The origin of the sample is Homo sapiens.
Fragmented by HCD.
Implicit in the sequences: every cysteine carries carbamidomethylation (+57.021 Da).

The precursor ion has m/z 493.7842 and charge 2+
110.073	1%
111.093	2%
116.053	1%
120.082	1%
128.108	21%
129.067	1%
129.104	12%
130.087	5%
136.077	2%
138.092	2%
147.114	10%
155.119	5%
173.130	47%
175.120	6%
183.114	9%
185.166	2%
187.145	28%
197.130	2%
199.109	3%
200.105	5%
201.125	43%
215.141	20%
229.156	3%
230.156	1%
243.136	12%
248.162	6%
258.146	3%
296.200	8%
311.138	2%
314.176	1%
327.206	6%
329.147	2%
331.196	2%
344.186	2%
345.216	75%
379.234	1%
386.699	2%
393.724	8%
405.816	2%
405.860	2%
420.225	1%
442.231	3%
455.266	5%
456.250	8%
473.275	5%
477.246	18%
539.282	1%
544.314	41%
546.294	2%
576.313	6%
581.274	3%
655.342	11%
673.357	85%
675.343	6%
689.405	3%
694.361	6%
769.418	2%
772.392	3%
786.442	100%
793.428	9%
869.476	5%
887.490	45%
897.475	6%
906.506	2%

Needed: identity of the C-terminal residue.
Lysine, written K.

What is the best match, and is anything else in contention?
1. VTIEAQPTK | very high

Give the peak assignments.
ion	m/z
y7	786.442
y6	673.357
y3	345.216
a2	173.130
y8	887.490
b2	201.125
y5	544.314
int(TI-CO)	187.145
int(TI)	215.141
y1-H2O	129.104
int(IE)	243.136
y6-H2O	655.342
y1	147.114
b2-H2O	183.114
y7^2	393.724
b3-H2O	296.200
y4-NH3	456.250
y2	248.162
y3-H2O	327.206
int(AQ)	200.105
y4-H2O	455.266
y1-NH3	130.087
y8-H2O	869.476
y4	473.275
int(PT)	199.109
int(IEAQ)	442.231
int(TI-H2O)	197.130
int(EAQ-H2O)	311.138
int(EAQ)	329.147
y7-NH3	769.418
int(TIE)	344.186
int(IEA)	314.176

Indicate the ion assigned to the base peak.
At m/z 786.442: y7, corresponding to the last 7 residues (IEAQPTK), charge 1+.

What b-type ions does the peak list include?
b2.

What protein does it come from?
Pregnancy-specific beta-1-glycoprotein 8 (PSG8, Q9UQ74), residues 36 to 44.